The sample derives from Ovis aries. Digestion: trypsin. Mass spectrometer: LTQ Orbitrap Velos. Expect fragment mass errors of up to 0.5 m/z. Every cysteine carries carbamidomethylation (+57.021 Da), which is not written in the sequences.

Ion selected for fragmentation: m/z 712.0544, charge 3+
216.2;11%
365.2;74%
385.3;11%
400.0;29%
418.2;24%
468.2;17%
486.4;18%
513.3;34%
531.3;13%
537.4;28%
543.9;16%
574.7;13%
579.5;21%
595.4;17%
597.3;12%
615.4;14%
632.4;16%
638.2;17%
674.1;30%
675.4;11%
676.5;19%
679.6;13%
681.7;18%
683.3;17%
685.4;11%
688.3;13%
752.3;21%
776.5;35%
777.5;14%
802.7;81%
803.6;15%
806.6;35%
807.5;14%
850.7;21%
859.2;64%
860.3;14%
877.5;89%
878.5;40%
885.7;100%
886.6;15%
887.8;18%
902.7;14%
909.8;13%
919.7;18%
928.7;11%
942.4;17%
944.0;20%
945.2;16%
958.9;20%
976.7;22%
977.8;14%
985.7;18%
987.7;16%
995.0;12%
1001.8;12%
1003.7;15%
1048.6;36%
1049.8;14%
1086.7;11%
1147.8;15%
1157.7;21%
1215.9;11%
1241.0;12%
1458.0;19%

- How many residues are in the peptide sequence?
  Residues: 19.

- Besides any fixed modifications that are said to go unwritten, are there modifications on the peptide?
  Modifications to report: none.

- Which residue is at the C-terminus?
  K (lysine).

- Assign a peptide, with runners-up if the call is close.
  DSNTLTKNIVEILRGDFAK [high, 99%]

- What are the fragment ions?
  365.2: y3; 418.2: b4; 513.3: b5-H2O; 531.3: b5; 537.4: y5; 543.9: b10²⁺; 574.7: y10²⁺; 615.4: b6-NH3; 632.4: b6; 674.1: y18³⁺; 675.4: y6-H2O; 688.3: y12²⁺; 752.3: y13²⁺; 802.7: y14²⁺; 806.6: y7; 807.5: y7 isotope; 859.2: y15²⁺; 885.7: b16²⁺; 909.8: y16²⁺; 919.7: y8; 985.7: b18-H2O²⁺; 987.7: b9; 995.0: b18²⁺; 1048.6: y9; 1049.8: y9 isotope; 1086.7: b10; 1147.8: y10

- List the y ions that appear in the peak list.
  y3, y5, y7, y8, y9, y10, y12, y13, y14, y15, y16 and y18.

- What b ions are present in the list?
  b4, b5, b6, b9, b10, b16 and b18.